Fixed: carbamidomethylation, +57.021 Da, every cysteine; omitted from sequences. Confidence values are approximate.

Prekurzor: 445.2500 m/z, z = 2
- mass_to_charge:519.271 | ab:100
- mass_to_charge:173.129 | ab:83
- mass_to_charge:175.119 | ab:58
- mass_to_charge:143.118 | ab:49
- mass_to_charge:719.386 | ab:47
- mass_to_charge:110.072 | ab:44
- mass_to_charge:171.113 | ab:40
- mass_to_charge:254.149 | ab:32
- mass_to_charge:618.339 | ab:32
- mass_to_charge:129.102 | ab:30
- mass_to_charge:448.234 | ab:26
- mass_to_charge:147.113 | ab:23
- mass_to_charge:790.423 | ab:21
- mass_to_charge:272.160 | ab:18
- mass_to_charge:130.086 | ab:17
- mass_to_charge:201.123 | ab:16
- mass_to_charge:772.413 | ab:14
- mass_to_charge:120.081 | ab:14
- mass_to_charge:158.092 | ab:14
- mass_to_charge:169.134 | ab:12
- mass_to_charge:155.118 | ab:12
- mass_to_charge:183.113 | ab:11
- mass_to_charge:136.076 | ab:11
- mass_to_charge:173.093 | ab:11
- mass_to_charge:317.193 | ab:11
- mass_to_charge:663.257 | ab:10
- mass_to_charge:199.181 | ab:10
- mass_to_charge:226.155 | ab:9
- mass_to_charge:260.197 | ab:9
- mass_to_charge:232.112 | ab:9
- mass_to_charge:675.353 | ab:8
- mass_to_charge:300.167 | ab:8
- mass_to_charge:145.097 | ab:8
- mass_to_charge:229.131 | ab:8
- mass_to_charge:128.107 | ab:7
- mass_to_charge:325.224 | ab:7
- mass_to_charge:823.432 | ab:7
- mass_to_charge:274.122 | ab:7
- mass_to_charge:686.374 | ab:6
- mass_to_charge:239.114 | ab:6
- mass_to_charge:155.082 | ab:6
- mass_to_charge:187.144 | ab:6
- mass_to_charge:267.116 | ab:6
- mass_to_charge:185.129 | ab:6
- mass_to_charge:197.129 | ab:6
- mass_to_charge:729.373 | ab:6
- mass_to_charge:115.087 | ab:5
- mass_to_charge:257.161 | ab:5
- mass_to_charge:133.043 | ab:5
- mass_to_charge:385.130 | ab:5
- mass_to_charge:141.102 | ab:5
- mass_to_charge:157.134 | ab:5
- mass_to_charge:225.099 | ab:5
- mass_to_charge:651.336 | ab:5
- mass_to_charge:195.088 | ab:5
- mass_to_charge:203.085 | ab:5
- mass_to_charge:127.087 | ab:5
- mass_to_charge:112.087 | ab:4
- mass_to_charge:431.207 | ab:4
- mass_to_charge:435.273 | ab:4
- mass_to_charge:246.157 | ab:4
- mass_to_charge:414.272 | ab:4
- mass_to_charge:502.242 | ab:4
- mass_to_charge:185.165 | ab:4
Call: VATVAMAAR
Confidence: 0.99
Elemental formula: C37H68N12O11S | Theoretical neutral mass: 888.4851 Da | Explained intensity: 65% | Bond coverage: 8 of 8 | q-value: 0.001 | Neutral mass: 888.485 Da
Peak labels:
519.271	y5
173.129	int(TV-CO)
175.119	y1
143.118	a2
719.386	y7
171.113	b2
254.149	b3-H2O
618.339	y6
448.234	y4
790.423	y8
272.160	b3
201.123	int(TV)
772.413	y8-H2O
158.092	y1-NH3
183.113	int(TV-H2O)
173.093	int(AT)
317.193	y3
300.167	y3-NH3
145.097	int(AT-CO)
229.131	y2-NH3
274.122	int(AMA)
155.082	int(AT-H2O)
203.085	int(AM)
112.087	Imm-R-NH3
431.207	y4-NH3
246.157	y2
502.242	y5-NH3

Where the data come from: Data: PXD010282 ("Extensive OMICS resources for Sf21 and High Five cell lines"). Species listed for the study: Spodoptera frugiperda and Trichoplusia ni. Sample details: strain: Sf21; material: cells; extract: tryptic peptides, high pH reversed-phase prefractionated; method: MaxQuant Andromeda peak list, HCD FTMS. The digest was prepared with trypsin. Where isotope peaks gave a fragment's charge, it was converted to its singly charged m/z.